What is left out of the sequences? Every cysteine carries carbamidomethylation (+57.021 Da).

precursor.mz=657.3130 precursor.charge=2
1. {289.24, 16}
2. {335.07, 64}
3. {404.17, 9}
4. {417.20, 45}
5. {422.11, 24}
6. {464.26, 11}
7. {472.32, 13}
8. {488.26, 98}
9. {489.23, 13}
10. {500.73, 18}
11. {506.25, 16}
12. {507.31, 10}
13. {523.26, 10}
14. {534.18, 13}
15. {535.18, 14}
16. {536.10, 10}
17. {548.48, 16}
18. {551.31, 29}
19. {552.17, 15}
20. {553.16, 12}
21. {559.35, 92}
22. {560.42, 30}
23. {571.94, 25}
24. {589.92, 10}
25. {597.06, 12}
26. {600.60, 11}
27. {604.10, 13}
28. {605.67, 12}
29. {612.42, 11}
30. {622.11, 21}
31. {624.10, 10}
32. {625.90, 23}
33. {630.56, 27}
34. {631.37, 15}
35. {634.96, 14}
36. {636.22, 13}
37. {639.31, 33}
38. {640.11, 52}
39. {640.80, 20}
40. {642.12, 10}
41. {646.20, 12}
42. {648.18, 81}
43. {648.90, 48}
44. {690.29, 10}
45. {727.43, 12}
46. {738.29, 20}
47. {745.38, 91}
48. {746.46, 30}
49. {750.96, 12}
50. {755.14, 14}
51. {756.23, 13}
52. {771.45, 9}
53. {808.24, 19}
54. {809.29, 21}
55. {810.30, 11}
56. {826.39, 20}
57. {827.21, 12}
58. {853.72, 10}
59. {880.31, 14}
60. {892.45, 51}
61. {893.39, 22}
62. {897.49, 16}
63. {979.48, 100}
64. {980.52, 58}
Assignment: NGYSFWAAQNR
P(correct): 99%
Alternative assignments: none close
PTMs: none
Molecular formula: C59H80N18O17
Calculated monoisotopic mass: 1312.5949 Da
Precursor mass error: +12.6 ppm
Bonds covered: 8 of 10
Order not fixed by the main ion series: N1-G2, N10-R11
Identified fragments: 979.48 y8, 488.26 y4, 559.35 y5, 745.38 y6, 648.18 p-H2O++, 335.07 b3, 980.52 y8 iso1, 892.45 y7, 417.20 y3, 560.42 y5 iso1, 746.46 y6 iso1, 551.31 b5-H2O, 571.94 y9++, 422.11 b4, 893.39 y7 iso1, 809.29 b7-NH3, 738.29 b6-NH3, 826.39 b7, 289.24 y2, 897.49 b8, 489.23 y4 iso1, 827.21 b7 iso1, 810.30 b7-NH3 iso1, 404.17 b4-H2O

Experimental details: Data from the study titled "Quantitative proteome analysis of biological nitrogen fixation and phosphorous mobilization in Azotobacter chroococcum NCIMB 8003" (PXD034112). The enzyme used for digestion was trypsin. Setup: Orbitrap Fusion, CID. Fragments were measured at unit resolution, so match them within 0.5 m/z.